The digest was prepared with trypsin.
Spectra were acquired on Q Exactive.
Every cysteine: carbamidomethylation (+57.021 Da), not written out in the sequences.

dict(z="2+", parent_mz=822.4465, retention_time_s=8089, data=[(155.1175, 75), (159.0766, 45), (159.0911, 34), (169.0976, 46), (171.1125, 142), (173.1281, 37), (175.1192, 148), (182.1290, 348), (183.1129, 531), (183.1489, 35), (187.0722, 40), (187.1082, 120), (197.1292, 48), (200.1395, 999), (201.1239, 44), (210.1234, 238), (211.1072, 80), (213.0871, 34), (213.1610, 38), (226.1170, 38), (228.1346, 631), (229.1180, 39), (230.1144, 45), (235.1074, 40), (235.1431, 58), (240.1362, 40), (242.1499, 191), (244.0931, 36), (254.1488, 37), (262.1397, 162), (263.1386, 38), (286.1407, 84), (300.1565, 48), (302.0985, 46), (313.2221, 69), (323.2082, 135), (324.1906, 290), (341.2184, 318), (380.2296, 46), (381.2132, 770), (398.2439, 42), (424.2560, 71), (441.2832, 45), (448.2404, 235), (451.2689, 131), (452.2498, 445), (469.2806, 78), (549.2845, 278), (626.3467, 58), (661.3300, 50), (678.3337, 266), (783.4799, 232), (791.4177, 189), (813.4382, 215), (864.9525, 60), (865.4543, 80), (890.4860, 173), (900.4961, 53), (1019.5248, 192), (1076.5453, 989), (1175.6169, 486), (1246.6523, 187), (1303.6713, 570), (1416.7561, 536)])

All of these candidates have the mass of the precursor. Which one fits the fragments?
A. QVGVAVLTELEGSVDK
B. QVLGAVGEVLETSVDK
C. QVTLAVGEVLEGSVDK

Option: B; peptide: QVLGAVGEVLETSVDK. Matching b and y ions: 4 for A, 16 for B and 4 for C.

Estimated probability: 99%
Assignments:
mz,ion
200.1395,a2
1076.5453,y10
381.2132,b4-NH3
228.1346,b2
1303.6713,y13
1416.7561,y14
1175.6169,y11
452.2498,b5-NH3
341.2184,b3
324.1906,b3-NH3
549.2845,y5
678.3337,y6
210.1234,b2-H2O
448.2404,y4
813.4382,precursor-H2O²⁺
1019.5248,y9
242.1499,internal-LGA
791.4177,y7
1246.6523,y12
890.4860,y8
262.1397,y2
171.1125,internal-LG
323.2082,b3-H2O
451.2689,b5-H2O
187.1082,internal-SV
286.1407,internal-VGE
211.1072,b2-NH3
469.2806,b5
313.2221,a3
380.2296,b4-H2O
169.0976,internal-SV-H2O
441.2832,a5
159.0766,internal-GE-CO
201.1239,internal-EV-CO
398.2439,b4
187.0722,internal-GE
229.1180,internal-EV
213.1610,internal-VL